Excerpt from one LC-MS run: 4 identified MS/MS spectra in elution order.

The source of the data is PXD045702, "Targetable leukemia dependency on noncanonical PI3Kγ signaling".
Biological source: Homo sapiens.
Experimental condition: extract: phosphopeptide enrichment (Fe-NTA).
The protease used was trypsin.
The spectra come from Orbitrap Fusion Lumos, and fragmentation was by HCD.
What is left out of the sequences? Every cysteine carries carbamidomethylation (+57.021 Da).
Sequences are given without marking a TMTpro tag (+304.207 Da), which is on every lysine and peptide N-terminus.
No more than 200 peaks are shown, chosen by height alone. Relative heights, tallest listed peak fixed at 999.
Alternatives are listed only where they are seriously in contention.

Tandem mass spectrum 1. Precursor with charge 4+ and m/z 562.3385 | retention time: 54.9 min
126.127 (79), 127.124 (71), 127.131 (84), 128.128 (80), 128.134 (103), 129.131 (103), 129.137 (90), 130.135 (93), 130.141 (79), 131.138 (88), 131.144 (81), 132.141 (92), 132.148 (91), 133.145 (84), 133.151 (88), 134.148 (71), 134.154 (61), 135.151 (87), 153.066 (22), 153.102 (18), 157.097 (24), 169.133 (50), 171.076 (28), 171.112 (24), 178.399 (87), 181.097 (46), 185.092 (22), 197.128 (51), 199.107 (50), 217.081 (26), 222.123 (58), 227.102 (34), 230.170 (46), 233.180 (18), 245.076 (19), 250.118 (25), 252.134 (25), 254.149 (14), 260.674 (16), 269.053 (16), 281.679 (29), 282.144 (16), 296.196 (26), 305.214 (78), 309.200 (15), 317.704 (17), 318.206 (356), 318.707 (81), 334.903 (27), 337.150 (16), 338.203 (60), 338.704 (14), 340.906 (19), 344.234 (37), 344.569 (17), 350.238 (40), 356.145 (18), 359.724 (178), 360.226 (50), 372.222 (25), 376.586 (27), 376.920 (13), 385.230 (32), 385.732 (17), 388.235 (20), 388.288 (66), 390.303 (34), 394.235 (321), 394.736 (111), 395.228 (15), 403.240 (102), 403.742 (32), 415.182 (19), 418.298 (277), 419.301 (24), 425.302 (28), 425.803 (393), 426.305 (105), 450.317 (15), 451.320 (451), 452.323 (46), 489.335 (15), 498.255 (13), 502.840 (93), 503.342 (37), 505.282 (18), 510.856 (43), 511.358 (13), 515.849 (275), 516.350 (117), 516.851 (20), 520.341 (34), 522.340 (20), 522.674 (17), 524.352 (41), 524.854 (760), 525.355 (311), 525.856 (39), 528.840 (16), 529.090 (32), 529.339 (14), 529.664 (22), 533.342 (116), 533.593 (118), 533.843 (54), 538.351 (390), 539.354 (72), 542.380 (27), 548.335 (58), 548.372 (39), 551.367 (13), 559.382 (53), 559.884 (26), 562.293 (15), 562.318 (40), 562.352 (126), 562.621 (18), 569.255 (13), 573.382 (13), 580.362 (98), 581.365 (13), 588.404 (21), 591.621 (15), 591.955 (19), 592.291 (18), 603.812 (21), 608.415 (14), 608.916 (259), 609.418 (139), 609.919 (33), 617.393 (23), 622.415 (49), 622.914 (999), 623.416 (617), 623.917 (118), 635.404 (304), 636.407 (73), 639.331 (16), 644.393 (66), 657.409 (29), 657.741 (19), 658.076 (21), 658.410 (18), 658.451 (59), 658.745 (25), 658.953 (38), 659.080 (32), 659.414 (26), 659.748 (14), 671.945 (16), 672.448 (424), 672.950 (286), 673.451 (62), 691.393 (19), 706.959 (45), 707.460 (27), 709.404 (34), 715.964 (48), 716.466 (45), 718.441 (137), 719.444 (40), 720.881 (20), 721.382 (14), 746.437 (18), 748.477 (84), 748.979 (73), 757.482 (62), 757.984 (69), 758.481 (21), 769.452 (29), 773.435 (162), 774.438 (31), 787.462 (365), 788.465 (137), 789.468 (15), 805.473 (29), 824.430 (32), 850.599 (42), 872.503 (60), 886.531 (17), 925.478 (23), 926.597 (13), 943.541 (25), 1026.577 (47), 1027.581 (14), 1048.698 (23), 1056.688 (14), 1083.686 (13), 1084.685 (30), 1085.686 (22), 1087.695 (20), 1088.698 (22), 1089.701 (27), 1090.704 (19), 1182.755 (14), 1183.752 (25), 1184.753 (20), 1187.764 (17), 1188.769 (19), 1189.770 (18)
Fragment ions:
y1 +K	451.32
y2 +S	538.35
y3 +P	635.40
y3 2+	318.21
b1 +I	418.30
b2 +K	850.60
b2 2+	425.80
b4 +PT	1048.70
b4 2+	524.85
b5 2+ +P	573.38
b6 2+ +V	622.91
b7 2+ +V	672.45
b8 2+ +S	715.96
y2-H2O	520.34
y2-H2O 2+	260.67
y3-H2O	617.39
y3-H2O 2+	309.20
y4-H3PO4	718.44
y4-H3PO4 2+	359.72
y5-H3PO4	805.47
y5-H3PO4 2+	403.24
b4-H2O 2+	515.85
b8-H2O 2+	706.96
b9-H3PO4 2+	757.48
a1	390.30
internal PS-CO	157.10
internal PV-CO	169.13
internal PT-CO	171.11
internal PT-H2O	181.10
internal PS	185.09
internal PV	197.13
internal PT	199.11
internal ST[Phospho]	269.05
internal PVV	296.20
internal PTPV	395.23
whole tag	305.21
reporter ion	126.13
reporter ion	127.12
reporter ion	127.13
reporter ion	128.13
reporter ion	128.13
reporter ion	129.13
reporter ion	129.14
reporter ion	130.14
reporter ion	130.14
reporter ion	131.14
reporter ion	131.14
reporter ion	132.14
reporter ion	132.15
reporter ion	133.15
reporter ion	133.15
reporter ion	134.15
reporter ion	134.15
reporter ion	135.15
y3 2+ iso1	318.71
y4-H3PO4 2+ iso1	360.23
y5-H3PO4 2+ iso1	403.74
b1 iso1	419.30
b2 2+ iso1	426.31
y1 iso1	452.32
b4-H2O 2+ iso1	516.35
b4-H2O 2+ iso2	516.85
b4 2+ iso1	525.36
b4 2+ iso2	525.86
y2 iso1	539.35
b6 2+ iso1	623.42
b6 2+ iso2	623.92
y3 iso1	636.41
b7 2+ iso1	672.95
b7 2+ iso2	673.45
b8-H2O 2+ iso1	707.46
b8 2+ iso1	716.47
y4-H3PO4 iso1	719.44
b9-H3PO4 2+ iso1	757.98
b9-H3PO4 2+ iso2	758.48
Peptide call: IKPTPVVST[Phospho]PSK
Reliability: 98%
Modified residues: phosphorylation on T9; Theoretical neutral mass: 2245.3269 Da; Bonds covered: 10 of 11; Protein match: Nucleoprotein TPR (TPR, P12270)

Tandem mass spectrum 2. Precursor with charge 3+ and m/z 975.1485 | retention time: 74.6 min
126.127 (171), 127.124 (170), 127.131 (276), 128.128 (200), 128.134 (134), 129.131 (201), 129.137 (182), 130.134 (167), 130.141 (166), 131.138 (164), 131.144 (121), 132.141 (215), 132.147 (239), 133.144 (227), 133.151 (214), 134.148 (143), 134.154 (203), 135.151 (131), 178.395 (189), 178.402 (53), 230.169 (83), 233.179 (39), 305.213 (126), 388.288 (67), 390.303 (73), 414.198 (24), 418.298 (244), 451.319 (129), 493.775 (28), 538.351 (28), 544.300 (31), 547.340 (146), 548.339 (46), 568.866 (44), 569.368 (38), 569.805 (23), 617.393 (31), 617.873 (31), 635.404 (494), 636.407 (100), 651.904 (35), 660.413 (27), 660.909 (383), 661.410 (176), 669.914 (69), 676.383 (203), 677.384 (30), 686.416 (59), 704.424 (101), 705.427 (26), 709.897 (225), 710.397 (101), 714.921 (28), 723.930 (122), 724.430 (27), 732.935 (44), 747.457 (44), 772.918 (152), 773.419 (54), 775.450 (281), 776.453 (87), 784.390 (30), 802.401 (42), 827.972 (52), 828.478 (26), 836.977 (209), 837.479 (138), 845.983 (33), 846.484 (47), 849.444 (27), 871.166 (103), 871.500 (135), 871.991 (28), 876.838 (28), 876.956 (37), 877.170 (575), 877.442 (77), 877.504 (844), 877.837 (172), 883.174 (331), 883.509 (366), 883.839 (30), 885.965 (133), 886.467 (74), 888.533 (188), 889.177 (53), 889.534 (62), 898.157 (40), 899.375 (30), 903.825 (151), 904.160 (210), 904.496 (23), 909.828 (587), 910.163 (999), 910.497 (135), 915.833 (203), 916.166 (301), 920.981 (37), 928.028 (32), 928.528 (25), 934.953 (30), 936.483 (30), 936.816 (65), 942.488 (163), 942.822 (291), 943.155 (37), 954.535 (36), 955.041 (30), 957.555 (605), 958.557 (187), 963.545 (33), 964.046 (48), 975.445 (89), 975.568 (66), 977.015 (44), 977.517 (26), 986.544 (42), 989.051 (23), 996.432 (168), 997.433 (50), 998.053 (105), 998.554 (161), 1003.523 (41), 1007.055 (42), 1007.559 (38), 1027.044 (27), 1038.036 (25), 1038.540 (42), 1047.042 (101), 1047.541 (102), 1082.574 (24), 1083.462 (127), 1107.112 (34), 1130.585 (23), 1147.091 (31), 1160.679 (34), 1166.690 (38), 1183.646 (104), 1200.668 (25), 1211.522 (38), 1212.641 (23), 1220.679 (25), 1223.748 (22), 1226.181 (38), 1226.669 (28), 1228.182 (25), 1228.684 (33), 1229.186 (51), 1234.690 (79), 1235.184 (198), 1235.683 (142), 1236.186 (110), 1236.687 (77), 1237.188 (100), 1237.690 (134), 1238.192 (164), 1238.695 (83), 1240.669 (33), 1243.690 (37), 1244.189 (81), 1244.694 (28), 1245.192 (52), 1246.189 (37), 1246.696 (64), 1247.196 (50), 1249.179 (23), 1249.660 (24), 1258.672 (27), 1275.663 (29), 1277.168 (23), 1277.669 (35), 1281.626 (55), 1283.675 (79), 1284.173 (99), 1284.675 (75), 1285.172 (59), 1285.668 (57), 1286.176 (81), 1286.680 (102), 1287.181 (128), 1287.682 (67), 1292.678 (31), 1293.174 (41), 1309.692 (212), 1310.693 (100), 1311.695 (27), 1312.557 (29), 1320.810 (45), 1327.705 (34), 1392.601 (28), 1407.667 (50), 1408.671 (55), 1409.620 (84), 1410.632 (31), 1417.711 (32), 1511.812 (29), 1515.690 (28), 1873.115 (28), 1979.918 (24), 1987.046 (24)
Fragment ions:
y1 +K	451.32
y2 +S	538.35
y3 +P	635.40
y4 +S[Phospho]	802.40
y7 2+ +PSK	709.90
y11 2+	934.95
b1 +I	418.30
b2 +E	547.34
b3 +E	676.38
b4 +V	775.45
b5 +L	888.53
b8 +S[Phospho]PE	1281.63
y3-H2O	617.39
y4-H3PO4	704.42
y4-H2O	784.39
y5-H3PO4 2+	568.87
y6-H3PO4	1223.75
y7-H3PO4	1320.81
y7-H3PO4 2+	660.91
y9-H3PO4 2+	772.92
y11-H3PO4 2+	885.97
b6-H3PO4	957.56
b8-H3PO4	1183.65
b9-H3PO4	1240.67
b10-H3PO4	1407.67
a1	390.30
a4	747.46
parent-H3PO4 3+	942.49
whole tag	305.21
reporter ion	126.13
reporter ion	127.12
reporter ion	127.13
reporter ion	128.13
reporter ion	128.13
reporter ion	129.13
reporter ion	129.14
reporter ion	130.13
reporter ion	130.14
reporter ion	131.14
reporter ion	131.14
reporter ion	132.14
reporter ion	132.15
reporter ion	133.14
reporter ion	133.15
reporter ion	134.15
reporter ion	134.15
reporter ion	135.15
b2 iso1	548.34
y5-H3PO4 2+ iso1	569.37
y3 iso1	636.41
y7-H3PO4 2+ iso1	661.41
b3 iso1	677.38
y4-H3PO4 iso1	705.43
y7 2+ iso1	710.40
y9-H3PO4 2+ iso1	773.42
b4 iso1	776.45
y11-H3PO4 2+ iso1	886.47
b5 iso1	889.53
parent-H3PO4 3+ iso1	942.82
parent-H3PO4 3+ iso2	943.16
b6-H3PO4 iso1	958.56
b10-H3PO4 iso1	1408.67
Peptide call: IEEVLS[Phospho]PEGS[Phospho]PSKS[Phospho]PSK
Reliability: 99%
Modified residues: phosphorylation on S6, phosphorylation on S10 and phosphorylation on S14; Theoretical neutral mass: 2922.4251 Da; Bonds covered: 12 of 16; Protein match: Gamma-adducin (ADD3, Q9UEY8)

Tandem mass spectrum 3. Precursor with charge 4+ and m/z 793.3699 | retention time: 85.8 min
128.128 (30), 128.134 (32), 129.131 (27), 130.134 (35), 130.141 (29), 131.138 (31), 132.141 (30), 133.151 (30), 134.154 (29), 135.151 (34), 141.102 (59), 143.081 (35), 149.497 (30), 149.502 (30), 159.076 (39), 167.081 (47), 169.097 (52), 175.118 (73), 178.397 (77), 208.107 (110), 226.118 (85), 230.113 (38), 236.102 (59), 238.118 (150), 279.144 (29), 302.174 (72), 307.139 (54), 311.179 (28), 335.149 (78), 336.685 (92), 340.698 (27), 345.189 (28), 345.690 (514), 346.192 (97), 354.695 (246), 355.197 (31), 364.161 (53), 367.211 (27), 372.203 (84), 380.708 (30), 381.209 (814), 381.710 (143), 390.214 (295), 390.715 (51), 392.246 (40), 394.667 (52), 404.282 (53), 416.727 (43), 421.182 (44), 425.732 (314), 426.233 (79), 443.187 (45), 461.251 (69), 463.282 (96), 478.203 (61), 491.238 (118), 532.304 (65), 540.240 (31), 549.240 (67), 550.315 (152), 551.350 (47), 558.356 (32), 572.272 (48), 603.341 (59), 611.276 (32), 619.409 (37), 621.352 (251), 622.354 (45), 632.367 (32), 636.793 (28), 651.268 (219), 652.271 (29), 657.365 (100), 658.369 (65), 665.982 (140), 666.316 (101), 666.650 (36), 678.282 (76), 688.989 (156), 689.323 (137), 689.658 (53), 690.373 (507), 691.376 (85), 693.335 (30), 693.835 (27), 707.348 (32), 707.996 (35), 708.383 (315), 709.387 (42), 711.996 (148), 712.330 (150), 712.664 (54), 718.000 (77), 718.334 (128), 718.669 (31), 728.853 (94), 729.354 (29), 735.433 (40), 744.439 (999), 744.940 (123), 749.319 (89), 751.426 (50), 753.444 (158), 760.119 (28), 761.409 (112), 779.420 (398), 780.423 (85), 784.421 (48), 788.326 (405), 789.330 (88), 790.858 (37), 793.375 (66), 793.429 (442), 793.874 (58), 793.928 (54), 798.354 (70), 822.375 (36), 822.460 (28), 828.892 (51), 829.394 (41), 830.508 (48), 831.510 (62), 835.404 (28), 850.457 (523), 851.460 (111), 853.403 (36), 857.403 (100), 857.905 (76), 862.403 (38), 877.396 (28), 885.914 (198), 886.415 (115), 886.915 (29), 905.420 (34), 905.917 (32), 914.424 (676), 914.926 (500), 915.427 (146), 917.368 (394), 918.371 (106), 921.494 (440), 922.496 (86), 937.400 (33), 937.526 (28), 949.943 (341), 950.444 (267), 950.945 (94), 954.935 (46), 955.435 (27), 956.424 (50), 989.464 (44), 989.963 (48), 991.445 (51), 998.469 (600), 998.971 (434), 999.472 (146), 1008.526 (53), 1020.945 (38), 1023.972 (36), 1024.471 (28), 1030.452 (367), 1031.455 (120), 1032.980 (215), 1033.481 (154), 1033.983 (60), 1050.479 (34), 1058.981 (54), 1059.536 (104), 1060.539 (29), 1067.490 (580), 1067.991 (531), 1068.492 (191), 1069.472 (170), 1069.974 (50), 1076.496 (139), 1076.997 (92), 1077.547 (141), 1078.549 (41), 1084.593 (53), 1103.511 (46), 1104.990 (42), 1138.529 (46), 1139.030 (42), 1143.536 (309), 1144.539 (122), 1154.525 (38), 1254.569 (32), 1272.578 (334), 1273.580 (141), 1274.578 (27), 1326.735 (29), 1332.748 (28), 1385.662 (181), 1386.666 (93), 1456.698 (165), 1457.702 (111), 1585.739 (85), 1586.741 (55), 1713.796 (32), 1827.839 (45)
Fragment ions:
y1 +R	175.12
y2 +C	335.15
y4 +GV	491.24
y5 +C	651.27
y6 +H	788.33
y6 2+	394.67
y7 +E	917.37
y8 +L	1030.45
y9 +L	1143.54
y9 2+	572.27
y10 2+ +E	636.79
y11 +L	1385.66
y11 2+	693.34
y12 +A	1456.70
y12 2+	728.85
y14 2+ +AE	828.89
y15 +G	1713.80
y15 2+	857.40
y16 2+ +G	885.91
y17 +G	1827.84
y17 2+	914.42
y18 2+ +A	949.94
y19 2+ +P	998.47
y19 3+	665.98
b1 +S	392.25
b2 +A	463.28
b3 +S	550.32
b4 +A	621.35
b5 +S	708.38
b6 +A	779.42
b7 +A	850.46
b8 +A	921.49
b9 +S	1008.53
b11 +S[Phospho]P	1272.58
y16-NH3 2+	877.40
y17-H2O 2+	905.42
y19-H2O 2+	989.46
y20-H3PO4 2+	1032.98
y21-H3PO4 2+	1076.50
b3-H2O	532.30
b4-H2O	603.34
b5-H2O	690.37
b6-H2O	761.41
b10-H3PO4	1077.55
b11-H2O	1254.57
a6	751.43
a7	822.46
internal PA-CO	141.10
internal AA	143.08
internal AS	159.08
internal PA	169.10
internal PAG	226.12
internal ASA	230.11
reporter ion	128.13
reporter ion	128.13
reporter ion	129.13
reporter ion	130.13
reporter ion	130.14
reporter ion	131.14
reporter ion	132.14
reporter ion	133.15
reporter ion	134.15
reporter ion	135.15
b4 iso1	622.35
y5 iso1	652.27
y19 3+ iso1	666.32
y19 3+ iso2	666.65
b5-H2O iso1	691.38
y11 2+ iso1	693.84
b5 iso1	709.39
y12 2+ iso1	729.35
b6 iso1	780.42
y6 iso1	789.33
y14 2+ iso1	829.39
b7 iso1	851.46
y15 2+ iso1	857.91
y16 2+ iso1	886.42
y16 2+ iso2	886.92
y17-H2O 2+ iso1	905.92
y17 2+ iso1	914.93
y17 2+ iso2	915.43
y7 iso1	918.37
b8 iso1	922.50
y18 2+ iso1	950.44
y18 2+ iso2	950.95
y19-H2O 2+ iso1	989.96
y19 2+ iso1	998.97
y19 2+ iso2	999.47
y8 iso1	1031.46
y20-H3PO4 2+ iso1	1033.48
y20-H3PO4 2+ iso2	1033.98
y21-H3PO4 2+ iso1	1077.00
b10-H3PO4 iso1	1078.55
y9 iso1	1144.54
b11 iso1	1273.58
b11 iso2	1274.58
y11 iso1	1386.67
y12 iso1	1457.70
Peptide call: SASASAAASS[Phospho]PAGGGAEALELLEHCGVCR
Reliability: 99%
Modified residues: phosphorylation on S10; Theoretical neutral mass: 3169.4494 Da; Bonds covered: 26 of 28; Protein match: Transcription intermediary factor 1-beta (TRIM28, Q13263)

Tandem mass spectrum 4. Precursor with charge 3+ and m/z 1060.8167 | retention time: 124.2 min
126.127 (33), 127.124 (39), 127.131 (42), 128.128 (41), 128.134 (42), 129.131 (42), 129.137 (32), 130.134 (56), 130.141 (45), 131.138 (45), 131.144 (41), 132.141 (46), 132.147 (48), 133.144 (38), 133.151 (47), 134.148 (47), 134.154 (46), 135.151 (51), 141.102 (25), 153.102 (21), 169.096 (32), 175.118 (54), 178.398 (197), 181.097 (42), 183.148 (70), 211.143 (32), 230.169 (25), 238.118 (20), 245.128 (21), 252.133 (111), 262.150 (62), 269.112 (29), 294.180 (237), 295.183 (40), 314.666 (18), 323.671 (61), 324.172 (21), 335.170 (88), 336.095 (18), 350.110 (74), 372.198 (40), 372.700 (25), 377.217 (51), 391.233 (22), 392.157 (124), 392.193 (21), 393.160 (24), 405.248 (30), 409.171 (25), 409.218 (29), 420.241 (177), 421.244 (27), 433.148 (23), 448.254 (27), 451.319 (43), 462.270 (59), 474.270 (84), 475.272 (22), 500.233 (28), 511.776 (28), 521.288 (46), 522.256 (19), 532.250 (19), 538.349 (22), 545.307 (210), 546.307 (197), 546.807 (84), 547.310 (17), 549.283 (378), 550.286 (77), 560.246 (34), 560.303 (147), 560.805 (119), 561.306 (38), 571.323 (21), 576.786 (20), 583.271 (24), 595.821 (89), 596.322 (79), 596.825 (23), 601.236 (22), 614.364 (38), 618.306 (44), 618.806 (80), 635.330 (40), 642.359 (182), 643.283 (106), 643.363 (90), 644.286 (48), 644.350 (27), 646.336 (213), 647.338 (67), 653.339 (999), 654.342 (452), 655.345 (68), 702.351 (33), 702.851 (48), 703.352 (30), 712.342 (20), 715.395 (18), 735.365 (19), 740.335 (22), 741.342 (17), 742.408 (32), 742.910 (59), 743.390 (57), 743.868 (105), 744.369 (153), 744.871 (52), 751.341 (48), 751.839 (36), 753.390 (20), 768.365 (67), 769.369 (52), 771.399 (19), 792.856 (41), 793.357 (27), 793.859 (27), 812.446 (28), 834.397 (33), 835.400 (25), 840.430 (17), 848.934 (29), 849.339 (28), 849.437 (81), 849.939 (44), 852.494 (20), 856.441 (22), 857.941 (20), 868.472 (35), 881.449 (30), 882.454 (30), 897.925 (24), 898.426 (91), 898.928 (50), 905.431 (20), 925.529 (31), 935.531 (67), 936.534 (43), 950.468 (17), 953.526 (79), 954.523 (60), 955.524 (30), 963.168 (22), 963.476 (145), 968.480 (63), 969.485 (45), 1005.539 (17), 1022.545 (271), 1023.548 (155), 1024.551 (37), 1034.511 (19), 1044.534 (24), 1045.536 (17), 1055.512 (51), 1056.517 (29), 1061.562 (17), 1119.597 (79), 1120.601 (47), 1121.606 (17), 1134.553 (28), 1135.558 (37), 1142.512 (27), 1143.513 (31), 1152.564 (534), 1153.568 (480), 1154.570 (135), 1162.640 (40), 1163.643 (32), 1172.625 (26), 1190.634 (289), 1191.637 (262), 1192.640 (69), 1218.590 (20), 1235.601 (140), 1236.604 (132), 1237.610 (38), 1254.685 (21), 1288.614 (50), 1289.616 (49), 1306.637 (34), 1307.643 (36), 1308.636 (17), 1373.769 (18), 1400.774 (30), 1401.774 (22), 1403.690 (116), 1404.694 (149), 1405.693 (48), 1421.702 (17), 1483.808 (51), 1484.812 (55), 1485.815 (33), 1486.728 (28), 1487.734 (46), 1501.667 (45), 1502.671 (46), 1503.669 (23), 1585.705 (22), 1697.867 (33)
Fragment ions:
y1 +R	175.12
y2 +S	262.15
y3 +F	409.22
y5 +PF	653.34
y6 +D	768.37
y7 +L	881.45
y8 +S	968.48
y9 +S	1055.51
y10 +P	1152.56
y10 2+	576.79
y13 +PAT[Phospho]	1501.67
y13 2+	751.34
b1 +D	420.24
b2 +E	549.28
b3 +P	646.34
b4 +P	743.39
b6 +PL	953.53
b9 +S[Phospho]PA	1288.61
y3-NH3	392.19
y5-H2O	635.33
y8-H2O	950.47
y10-H2O	1134.55
y11-H3PO4	1235.60
y11-H3PO4 2+	618.31
y12-H3PO4	1306.64
y13-H3PO4	1403.69
y13-H3PO4 2+	702.35
y14-H3PO4 2+	792.86
y16-H3PO4 2+	897.93
b7-H3PO4	1022.55
b8-H3PO4	1119.60
b9-H3PO4	1190.63
b11-H3PO4	1400.77
a2	521.29
a4	715.40
a6	925.53
internal PA-CO	141.10
internal PA	169.10
internal PL-CO	183.15
internal PL	211.14
internal PF	245.13
internal S[Phospho]PA	336.10
internal T[Phospho]PA	350.11
internal PLT[Phospho]	392.16
internal PPPL	405.25
internal S[Phospho]PAP	433.15
internal PSSLD	500.23
internal PAPLT[Phospho]	560.25
internal PPLS[Phospho]PA	643.28
reporter ion	126.13
reporter ion	127.12
reporter ion	127.13
reporter ion	128.13
reporter ion	128.13
reporter ion	129.13
reporter ion	129.14
reporter ion	130.13
reporter ion	130.14
reporter ion	131.14
reporter ion	131.14
reporter ion	132.14
reporter ion	132.15
reporter ion	133.14
reporter ion	133.15
reporter ion	134.15
reporter ion	134.15
reporter ion	135.15
internal PLT[Phospho] iso1	393.16
b1 iso1	421.24
b2 iso1	550.29
internal PPLS[Phospho]PA iso1	644.29
b3 iso1	647.34
y5 iso1	654.34
y5 iso2	655.35
y13-H3PO4 2+ iso1	702.85
y13-H3PO4 2+ iso2	703.35
y13 2+ iso1	751.84
y6 iso1	769.37
y14-H3PO4 2+ iso1	793.36
y14-H3PO4 2+ iso2	793.86
y7 iso1	882.45
b6 iso1	954.52
b6 iso2	955.52
y8 iso1	969.49
b7-H3PO4 iso1	1023.55
b7-H3PO4 iso2	1024.55
y9 iso1	1056.52
b8-H3PO4 iso1	1120.60
b8-H3PO4 iso2	1121.61
y10-H2O iso1	1135.56
y10 iso1	1153.57
y10 iso2	1154.57
b9-H3PO4 iso1	1191.64
b9-H3PO4 iso2	1192.64
y11-H3PO4 iso1	1236.60
y11-H3PO4 iso2	1237.61
b9 iso1	1289.62
y12-H3PO4 iso1	1307.64
y12-H3PO4 iso2	1308.64
b11-H3PO4 iso1	1401.77
y13-H3PO4 iso1	1404.69
y13-H3PO4 iso2	1405.69
y13 iso1	1502.67
y13 iso2	1503.67
Peptide call: DEPPPLS[Phospho]PAPLT[Phospho]PAT[Phospho]PSSLDPFFSR
Reliability: 98%
Modified residues: phosphorylation on S7, phosphorylation on T12 and phosphorylation on T15; Theoretical neutral mass: 3179.4231 Da; Bonds covered: 16 of 24; Protein match: E3 ubiquitin-protein ligase HUWE1 (HUWE1, Q7Z6Z7)